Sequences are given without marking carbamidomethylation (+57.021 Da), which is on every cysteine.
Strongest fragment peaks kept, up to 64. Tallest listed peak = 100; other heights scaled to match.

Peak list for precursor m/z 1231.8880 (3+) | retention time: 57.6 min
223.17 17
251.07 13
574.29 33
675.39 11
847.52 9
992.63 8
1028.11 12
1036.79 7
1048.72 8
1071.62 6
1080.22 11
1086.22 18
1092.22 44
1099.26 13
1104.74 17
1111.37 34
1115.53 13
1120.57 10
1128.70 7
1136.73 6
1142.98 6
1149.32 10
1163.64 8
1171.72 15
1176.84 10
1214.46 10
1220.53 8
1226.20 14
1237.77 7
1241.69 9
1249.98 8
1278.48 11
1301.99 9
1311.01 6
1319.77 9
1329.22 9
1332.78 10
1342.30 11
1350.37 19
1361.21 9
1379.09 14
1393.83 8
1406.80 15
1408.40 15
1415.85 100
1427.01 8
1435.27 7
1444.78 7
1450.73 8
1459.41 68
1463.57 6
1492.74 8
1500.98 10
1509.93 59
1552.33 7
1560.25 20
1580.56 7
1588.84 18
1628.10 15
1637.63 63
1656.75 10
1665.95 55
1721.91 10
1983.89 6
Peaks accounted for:
  574.29 y5
  675.39 y6 +T
  847.52 y8 +AT
  1115.53 y10 +HM
  1278.48 y11 +Y
  1656.75 y15
  1983.89 y18 +NGR
  992.63 y18++
  1028.11 y19++ +A
  1171.72 y22++ +TSV
  1301.99 y24++ +EM
  1415.85 y26++ +PM
  1459.41 y27++ +S
  1509.93 y28++ +T
  1560.25 y29++ +T
  1588.84 y30++ +G
  1637.63 y31++ +P
  1092.22 y31+++
  1665.95 y32++ +G
  251.07 b2 +SY
  1136.73 b22++
  1406.80 y26-H2O++
  223.17 a2
  1226.20 p-H2O+++
Proposed sequence: SYLGPGTTSPMEMTSVANGRFSSGYHMATTPESEL
Match probability: 99%
Chemical formula: C157H241N41O56S3
Calculated mass: 3692.6433 Da
Cleavages seen: 19 of 34
Protein: Transporter (SLC6A17, A0A6J0V526)
Protein positions: 692-726
Observed mass: 3692.642 Da
Order not shown by the fragments: S1-Y2, P10-M11, E12-M13, T14-V16, N18-R20, F21-S22, S23-G24, H26-M27, A28-T29, P31-L35

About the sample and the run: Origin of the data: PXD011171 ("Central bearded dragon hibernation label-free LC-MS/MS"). The sample comes from Pogona vitticeps. The protease used was trypsin. Recorded on Orbitrap Fusion Lumos. Fragment m/z values are accurate only to about 0.5.